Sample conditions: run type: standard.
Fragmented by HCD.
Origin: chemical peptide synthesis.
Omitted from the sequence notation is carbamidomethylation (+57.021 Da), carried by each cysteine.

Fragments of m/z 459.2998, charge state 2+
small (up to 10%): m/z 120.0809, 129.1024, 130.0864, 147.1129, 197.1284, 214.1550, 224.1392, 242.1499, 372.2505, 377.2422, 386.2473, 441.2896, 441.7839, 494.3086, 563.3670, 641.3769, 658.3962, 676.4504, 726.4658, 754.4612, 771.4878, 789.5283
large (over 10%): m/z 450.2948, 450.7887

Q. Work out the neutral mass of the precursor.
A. 916.585 Da. Working: subtract the proton mass 1.00728 from the m/z, then multiply by 2.

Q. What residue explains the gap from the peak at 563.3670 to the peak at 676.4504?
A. A difference of 113.0834 is observed; it matches leucine or isoleucine (L/I), residue mass 113.0841.

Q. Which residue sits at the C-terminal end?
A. Lysine, i.e. K.

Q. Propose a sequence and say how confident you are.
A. QLIRFLK (0.99)

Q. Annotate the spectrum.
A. {"450.7887": "precursor-NH3++", "450.2948": "precursor-H2O++", "676.4504": "y5", "147.1129": "y1", "771.4878": "b6", "754.4612": "b6-NH3", "214.1550": "a2", "386.2473": "b6++", "129.1024": "y1-H2O", "641.3769": "b5-NH3", "130.0864": "y1-NH3", "242.1499": "b2", "494.3086": "b4-NH3", "563.3670": "y4", "377.2422": "b6-H2O++", "789.5283": "y6", "120.0809": "imm. F", "224.1392": "b2-H2O"}

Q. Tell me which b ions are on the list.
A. b2 and b6.

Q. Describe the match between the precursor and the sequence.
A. The m/z should be 459.3002 in theory, so the error is -0.8 ppm.